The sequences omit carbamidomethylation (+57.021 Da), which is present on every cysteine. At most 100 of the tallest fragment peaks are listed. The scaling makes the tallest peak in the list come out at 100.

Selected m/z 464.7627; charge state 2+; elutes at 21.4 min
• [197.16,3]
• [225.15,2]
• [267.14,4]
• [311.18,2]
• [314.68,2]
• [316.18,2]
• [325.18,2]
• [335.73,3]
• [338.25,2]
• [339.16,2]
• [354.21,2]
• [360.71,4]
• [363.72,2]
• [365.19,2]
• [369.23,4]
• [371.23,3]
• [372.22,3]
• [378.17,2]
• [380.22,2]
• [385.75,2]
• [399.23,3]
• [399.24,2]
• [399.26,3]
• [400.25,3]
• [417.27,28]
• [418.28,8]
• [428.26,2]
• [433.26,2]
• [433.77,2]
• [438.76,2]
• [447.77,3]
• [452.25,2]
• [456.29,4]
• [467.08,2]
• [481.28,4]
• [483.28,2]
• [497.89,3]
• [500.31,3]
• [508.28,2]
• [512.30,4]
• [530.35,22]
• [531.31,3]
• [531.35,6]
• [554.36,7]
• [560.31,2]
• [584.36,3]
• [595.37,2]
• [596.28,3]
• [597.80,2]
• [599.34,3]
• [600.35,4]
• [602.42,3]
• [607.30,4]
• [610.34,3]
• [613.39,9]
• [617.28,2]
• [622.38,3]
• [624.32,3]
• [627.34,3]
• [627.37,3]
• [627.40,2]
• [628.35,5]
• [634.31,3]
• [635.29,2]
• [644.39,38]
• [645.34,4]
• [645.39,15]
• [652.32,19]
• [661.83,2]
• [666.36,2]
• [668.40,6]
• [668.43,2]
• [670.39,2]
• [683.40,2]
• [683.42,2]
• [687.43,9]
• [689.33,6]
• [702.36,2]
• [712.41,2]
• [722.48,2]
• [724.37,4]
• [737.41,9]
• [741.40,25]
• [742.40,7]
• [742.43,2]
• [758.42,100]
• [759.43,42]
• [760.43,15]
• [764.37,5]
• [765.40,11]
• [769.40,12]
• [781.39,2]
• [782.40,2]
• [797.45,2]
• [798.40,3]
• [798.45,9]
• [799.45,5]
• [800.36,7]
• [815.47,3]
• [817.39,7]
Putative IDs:
#1 GINNIREL	secure, 99%
Molecular formula: C39H69N13O13 | Calculated monoisotopic mass: 927.5138 Da | Precursor mass error: -3.2 ppm | Intensity explained: 49% | Backbone bonds with an ion: 6 of 7 | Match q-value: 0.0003 | Protein match: Phenylalanine--tRNA ligase alpha subunit (FARSA, Q9Y285) | Residues: 470-477 | Observed mass: 927.511 Da | Order not fixed by the main ion series: G1-I2
Marked peaks: 267.14 = b3-H2O | 400.25 = y3-NH3 | 417.27 = y3 | 418.28 = y3 M+1 | 530.35 = y4 | 531.31 = y4 M+1 | 627.34 = y5-NH3 | 644.39 = y5 | 645.34 = y5 M+1 | 668.40 = b6 | 741.40 = y6-NH3 | 742.40 = y6-NH3 M+1 | 758.42 = y6 | 759.43 = y6 M+1 | 769.40 = a7 | 797.45 = b7

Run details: This sample is of Homo sapiens origin. Conditions of this sample: material: neural retina; clinical group: healthy (no visual impairment). Enzymatic digestion was performed using chymotrypsin. Acquisition was done on timsTOF Pro 2. Low-resolution MS/MS; allow 0.5 m/z on fragment masses.